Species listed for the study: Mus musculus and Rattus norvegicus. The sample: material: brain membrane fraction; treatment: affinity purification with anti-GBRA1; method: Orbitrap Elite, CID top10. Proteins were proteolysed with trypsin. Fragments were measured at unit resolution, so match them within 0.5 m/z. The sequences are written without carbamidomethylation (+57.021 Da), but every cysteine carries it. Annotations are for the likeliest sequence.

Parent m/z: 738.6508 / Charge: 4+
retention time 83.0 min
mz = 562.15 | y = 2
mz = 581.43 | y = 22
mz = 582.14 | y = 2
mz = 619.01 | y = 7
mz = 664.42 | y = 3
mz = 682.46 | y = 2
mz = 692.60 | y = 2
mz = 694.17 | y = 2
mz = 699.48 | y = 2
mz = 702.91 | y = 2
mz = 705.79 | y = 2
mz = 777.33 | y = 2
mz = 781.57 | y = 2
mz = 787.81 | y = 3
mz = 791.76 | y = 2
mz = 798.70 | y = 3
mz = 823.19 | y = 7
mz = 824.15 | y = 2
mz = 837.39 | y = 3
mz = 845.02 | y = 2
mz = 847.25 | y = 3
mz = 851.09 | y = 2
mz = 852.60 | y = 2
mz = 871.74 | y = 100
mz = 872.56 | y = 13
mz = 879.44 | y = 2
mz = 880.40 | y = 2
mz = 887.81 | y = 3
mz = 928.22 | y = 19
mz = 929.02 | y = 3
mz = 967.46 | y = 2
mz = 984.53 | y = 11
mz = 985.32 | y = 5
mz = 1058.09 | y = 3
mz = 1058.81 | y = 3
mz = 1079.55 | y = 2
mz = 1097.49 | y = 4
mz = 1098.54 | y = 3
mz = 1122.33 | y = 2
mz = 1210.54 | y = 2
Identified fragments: 682.46 y12^2, 787.81 y14^2 +LP, 823.19 y15^2 +A, 871.74 y16^2 +P, 581.43 y16^3, 928.22 y17^2 +L, 1122.33 y20^2 +QFI, 837.39 b7, 984.53 b8 +F, 1097.49 b9 +I, 1079.55 b9-H2O, 1098.54 b9 M+1
Suggested sequence: GSQECFQFILPALPHAIDLLRDAIVK - high
Mods: only the fixed ones; Molecular formula: C135H215N35O37S; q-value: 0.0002; Observed mass: 2950.574 Da